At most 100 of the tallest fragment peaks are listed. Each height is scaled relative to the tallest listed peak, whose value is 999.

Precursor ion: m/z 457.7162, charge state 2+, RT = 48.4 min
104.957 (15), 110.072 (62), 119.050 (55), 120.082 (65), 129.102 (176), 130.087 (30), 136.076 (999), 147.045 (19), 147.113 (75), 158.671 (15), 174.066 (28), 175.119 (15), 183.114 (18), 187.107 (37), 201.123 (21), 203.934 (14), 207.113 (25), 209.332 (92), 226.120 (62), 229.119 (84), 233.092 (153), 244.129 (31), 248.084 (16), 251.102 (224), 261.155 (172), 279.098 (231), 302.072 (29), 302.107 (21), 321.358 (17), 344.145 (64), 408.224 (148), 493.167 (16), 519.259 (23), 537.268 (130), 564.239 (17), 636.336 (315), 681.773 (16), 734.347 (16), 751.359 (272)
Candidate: YDVEFNK
ID confidence: near certain, 99%
Mods: none; Molecular formula: C42H59N9O14; Mass error: -0.3 ppm; Matched intensity: 80%; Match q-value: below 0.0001; Protein: Carbon catabolite repressor protein 4 homolog 2 (CCR4-2, Q9M2F8); Location: 358-364; Protein's organism: Arabidopsis thaliana; Residues whose order the peaks leave open: none
Interpreted peaks: 147.113: y1 +K; 261.155: y2 +N; 408.224: y3 +F; 537.268: y4 +E; 636.336: y5 +V; 751.359: y6 +D; 279.098: b2 +YD; 129.102: y1-H2O; 130.087: y1-NH3; 244.129: y2-NH3; 519.259: y4-H2O; 251.102: a2; 201.123: internal VE-CO; 229.119: internal VE; 344.145: internal DVE; 120.082: immonium F; 136.076: immonium Y

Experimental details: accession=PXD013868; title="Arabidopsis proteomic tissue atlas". Sample organism: Arabidopsis thaliana. Conditions of this sample: strain: Columbia-0; genotype: wild type. Enzyme: trypsin. Fragment spectra were generated by HCD and measured on Q Exactive HF.